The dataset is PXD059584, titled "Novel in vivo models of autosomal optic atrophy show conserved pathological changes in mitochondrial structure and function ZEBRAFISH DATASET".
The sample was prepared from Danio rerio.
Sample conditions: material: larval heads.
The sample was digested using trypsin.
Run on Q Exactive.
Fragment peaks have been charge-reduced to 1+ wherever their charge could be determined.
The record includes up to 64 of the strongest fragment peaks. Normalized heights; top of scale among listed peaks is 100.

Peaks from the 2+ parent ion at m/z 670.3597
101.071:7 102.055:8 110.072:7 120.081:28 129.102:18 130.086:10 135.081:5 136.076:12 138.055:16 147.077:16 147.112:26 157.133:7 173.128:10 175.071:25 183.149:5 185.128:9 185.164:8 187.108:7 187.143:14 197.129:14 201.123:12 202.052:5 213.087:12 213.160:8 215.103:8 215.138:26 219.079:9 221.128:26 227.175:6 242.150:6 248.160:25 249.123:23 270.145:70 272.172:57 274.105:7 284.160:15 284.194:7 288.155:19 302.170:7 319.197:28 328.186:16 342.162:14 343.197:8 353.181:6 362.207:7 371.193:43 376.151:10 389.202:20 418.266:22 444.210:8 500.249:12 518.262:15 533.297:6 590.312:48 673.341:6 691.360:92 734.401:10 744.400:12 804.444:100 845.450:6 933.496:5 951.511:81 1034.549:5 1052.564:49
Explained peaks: 147.112 y1 +K, 248.160 y2 +T, 319.197 y3 +A, 418.266 y4 +V, 533.297 y5 +D, 590.312 y6 +G, 691.360 y7 +T, 804.444 y8 +L, 951.511 y9 +F, 1052.564 y10 +T, 175.071 b2 +SS, 288.155 b3 +L, 389.202 b4 +T, 129.102 y1-H2O, 130.086 y1-NH3, 302.170 y3-NH3, 933.496 y9-H2O, 1034.549 y10-H2O, 270.145 b3-H2O, 371.193 b4-H2O, 518.262 b5-H2O, 147.077 a2, 173.128 int SL-CO, 187.108 int DV-CO, 187.143 int LT-CO, 197.129 int LT-H2O, 201.123 int SL, 215.103 int DV, 215.138 int LT, 221.128 int TF-CO, 249.123 int TF, 274.105 int TGD, 362.207 int LTF, 120.081 imm F
Peptide: SSLTFLTGDVATK (prob. 99%)
Molecular formula: C59H98N14O21
Monoisotopic mass: 1338.7031 Da
Precursor mass error: +1.3 ppm
Bond coverage: 11 of 12
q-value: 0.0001
Source protein: Rhodopsin kinase grk7a (grk7a, Q49HM9)
Location: 117-129
Species: Danio rerio
Precursor neutral mass: 1338.705 Da
Order not fixed by the main ion series: none